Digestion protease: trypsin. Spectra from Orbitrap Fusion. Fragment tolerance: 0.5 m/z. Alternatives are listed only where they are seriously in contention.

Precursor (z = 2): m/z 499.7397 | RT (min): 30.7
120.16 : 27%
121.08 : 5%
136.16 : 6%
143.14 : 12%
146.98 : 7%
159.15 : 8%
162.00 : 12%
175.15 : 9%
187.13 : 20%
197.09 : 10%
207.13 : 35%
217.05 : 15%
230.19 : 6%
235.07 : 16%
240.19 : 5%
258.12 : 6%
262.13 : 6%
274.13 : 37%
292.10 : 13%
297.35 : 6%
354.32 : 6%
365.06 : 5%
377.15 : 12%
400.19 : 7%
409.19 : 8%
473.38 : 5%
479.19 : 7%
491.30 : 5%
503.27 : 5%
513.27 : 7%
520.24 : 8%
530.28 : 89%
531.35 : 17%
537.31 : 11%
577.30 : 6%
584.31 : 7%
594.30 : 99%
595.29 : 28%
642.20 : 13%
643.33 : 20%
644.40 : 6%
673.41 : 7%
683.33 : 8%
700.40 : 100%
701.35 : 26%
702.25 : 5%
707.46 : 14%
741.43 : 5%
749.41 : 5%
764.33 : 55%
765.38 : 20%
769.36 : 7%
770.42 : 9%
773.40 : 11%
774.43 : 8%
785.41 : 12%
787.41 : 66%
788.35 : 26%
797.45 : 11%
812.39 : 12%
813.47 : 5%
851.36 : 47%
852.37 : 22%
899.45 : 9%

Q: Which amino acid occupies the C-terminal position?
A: Arginine (R).

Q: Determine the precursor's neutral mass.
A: First m/z − 1.00728, then × 2: 997.465 Da.

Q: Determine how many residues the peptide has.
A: Peptide length = 9 residues.

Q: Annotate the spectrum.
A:
175.15  y1
262.13  y2
409.19  y3
537.31  y4
594.30  y5
707.46  y6
354.32  y6++
764.33  y7
851.36  y8
235.07  b2
292.10  b3
577.30  y5-NH3
217.05  b2-H2O
274.13  b3-H2O
207.13  a2
377.15  a4
595.29  y5 iso1
765.38  y7 iso1
852.37  y8 iso1

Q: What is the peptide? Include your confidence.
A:
1. FSGLGQM[+15.9949]SR (almost certain, 99%)

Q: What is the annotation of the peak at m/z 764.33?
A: m/z 764.33 is identified as y7, representing the last 7 residues (GLGQMSR), charge 1+.

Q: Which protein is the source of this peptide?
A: Protein HIGH CHLOROPHYLL FLUORESCENCE PHENOTYPE 173, chloroplastic (HCF173, Q8W4D6), residues 124 to 132; it is shared, with other genes numbering 3.